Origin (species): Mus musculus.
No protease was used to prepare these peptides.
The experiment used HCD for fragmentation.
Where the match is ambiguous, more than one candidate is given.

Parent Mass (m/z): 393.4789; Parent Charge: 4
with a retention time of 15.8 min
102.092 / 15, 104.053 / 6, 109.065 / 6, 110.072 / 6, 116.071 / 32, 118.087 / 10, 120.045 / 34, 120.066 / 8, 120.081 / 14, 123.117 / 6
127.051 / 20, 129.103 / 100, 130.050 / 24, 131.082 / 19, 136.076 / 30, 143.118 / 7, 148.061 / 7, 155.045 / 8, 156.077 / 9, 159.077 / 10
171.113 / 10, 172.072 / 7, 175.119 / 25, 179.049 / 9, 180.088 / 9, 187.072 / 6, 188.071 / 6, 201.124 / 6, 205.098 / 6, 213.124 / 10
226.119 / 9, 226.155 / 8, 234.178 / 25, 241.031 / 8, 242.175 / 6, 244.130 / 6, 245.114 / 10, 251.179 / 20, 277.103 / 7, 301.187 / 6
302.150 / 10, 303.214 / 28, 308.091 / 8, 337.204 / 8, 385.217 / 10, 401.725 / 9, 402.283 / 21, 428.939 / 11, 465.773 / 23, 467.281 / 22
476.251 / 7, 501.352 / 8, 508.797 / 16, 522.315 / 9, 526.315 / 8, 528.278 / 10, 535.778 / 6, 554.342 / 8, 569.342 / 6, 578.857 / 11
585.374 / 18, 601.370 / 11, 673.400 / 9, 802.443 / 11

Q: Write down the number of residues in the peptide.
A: 14 residues.

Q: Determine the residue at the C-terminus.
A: R (arginine).

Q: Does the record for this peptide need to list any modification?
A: No, nothing to report.

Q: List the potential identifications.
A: GNDKLIKEGDVVKR
Chance of being right: 99%

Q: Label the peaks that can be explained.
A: y(2) (303.214), y(1) (175.119), y(8) 2+ (465.773), y(12) 3+ (467.281), y(3) (402.283), y(4) 2+ (251.179), y(11) 3+ (428.939), y(7) (802.443), y(10) 2+ (578.857), b(5) (528.278), y(6) (673.400), y(9) 2+ (522.315), y(7) 2+ (401.725), y(4) (501.352), y(6) 2+ (337.204), b(2)-NH3 (155.045), b(2) (172.072), b(10) 2+ (535.778)

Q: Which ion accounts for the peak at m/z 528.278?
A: m/z 528.278 is labelled b(5), which refers to the first 5 residues (GNDKL), charge 1+.

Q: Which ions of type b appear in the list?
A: b2, b5 and b10.

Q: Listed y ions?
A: y1, y2, y3, y4, y6, y7, y8, y9, y10, y11 and y12.